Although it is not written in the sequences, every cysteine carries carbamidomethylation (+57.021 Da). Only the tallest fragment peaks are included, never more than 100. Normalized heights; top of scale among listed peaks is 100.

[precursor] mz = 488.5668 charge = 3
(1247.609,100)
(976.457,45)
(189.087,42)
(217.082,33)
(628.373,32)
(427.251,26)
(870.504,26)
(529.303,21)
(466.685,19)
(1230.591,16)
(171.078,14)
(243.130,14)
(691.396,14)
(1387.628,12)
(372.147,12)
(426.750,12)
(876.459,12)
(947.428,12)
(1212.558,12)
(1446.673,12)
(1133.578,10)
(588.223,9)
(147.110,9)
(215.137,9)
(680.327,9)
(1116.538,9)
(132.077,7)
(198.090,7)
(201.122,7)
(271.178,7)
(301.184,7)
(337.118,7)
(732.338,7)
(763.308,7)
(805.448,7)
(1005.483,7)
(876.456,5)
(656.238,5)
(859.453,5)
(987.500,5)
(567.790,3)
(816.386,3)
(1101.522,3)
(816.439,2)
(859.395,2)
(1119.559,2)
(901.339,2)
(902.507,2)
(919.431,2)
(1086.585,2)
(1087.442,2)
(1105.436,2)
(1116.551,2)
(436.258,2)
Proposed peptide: SENQEANSFRPGK
Match probability: 0.90
Chemical formula: C60H94N20O23
Monoisotopic mass: 1462.6801 Da
Error: -1.0 ppm
Share of listed intensity explained: 41%
Backbone bonds with an ion: 5 of 12
Precursor neutral mass: 1462.679 Da
Order not fixed by the main ion series: S1-E2, Q4-E5, A6-N7, S8-R10, P11-K13
Identified fragments:
* 301.184 = y3
* 691.396 = y6
* 876.459 = y8
* 1133.578 = y10
* 1247.609 = y11
* 217.082 = b2
* 588.223 = b5
* 859.453 = y8-NH3
* 987.500 = y9-H2O
* 1116.538 = y10-NH3
* 1230.591 = y11-NH3
* 680.327 = y12-NH3++
* 189.087 = a2

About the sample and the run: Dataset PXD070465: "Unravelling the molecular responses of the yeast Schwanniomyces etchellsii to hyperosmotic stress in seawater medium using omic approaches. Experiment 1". Conditions of this sample: organism: Schwanniomyces etchellsii; strain: CECT 11406; material: yeast cells. The sample was digested using trypsin. Acquisition instrument: TripleTOF 6600+.